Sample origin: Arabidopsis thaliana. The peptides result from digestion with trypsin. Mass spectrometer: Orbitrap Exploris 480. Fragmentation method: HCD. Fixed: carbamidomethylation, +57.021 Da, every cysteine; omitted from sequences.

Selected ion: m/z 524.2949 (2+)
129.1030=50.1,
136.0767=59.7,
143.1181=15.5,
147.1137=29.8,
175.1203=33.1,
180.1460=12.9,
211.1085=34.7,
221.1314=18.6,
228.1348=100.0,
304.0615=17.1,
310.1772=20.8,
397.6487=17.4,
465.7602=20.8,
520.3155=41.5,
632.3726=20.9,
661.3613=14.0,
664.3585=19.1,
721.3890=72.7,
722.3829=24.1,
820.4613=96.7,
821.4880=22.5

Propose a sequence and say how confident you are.
VQVGGSPLYK
Est. probability: 0.99
Close rivals: none close

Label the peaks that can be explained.
y1-H2O 129.1030
immonium Y 136.0767
y1 147.1137
b2-NH3 211.1085
b2 228.1348
y2 310.1772
y9-H2O^2 465.7602
y4 520.3155
y7 721.3890
y8 820.4613